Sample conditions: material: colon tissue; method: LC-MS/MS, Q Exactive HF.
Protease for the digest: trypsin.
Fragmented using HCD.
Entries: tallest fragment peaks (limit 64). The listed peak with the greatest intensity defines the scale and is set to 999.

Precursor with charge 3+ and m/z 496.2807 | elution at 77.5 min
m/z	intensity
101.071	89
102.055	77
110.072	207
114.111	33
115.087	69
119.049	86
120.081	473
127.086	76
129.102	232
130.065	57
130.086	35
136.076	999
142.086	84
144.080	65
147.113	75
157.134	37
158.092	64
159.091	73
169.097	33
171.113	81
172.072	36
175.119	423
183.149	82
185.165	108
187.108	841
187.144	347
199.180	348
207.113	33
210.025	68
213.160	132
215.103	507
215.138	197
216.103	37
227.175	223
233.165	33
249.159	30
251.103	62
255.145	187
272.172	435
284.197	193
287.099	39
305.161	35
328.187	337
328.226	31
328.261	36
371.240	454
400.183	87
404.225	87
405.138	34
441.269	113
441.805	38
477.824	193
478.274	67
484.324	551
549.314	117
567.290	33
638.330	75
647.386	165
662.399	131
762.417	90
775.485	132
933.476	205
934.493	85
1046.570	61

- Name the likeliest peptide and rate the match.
  DVLLLGNDYIVPR
How sure: 99%

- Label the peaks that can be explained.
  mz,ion
136.076,Y immonium
158.092,y1-NH3+
171.113,LG internal
172.072,GN internal
175.119,y1+
185.165,VL-CO internal
187.108,a2+
199.180,LL-CO internal
213.160,VL internal
215.103,b2+
227.175,LL internal
255.145,y2-NH3+
272.172,y2+
284.197,LLG internal
287.099,GND internal
328.187,b3+
371.240,y3+
400.183,LGND internal
441.269,b4+
484.324,y4+
647.386,y5+
762.417,y6+
933.476,y8+
1046.570,y9+

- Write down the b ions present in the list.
  b2, b3 and b4.

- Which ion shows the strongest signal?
  That peak, m/z 136.076, is Y immonium: the immonium ion of tyrosine.

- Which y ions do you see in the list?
  y1, y2, y3, y4, y5, y6, y8 and y9.

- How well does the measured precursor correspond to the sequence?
  The mass error is +0.8 ppm, as the calculated m/z is 496.2803.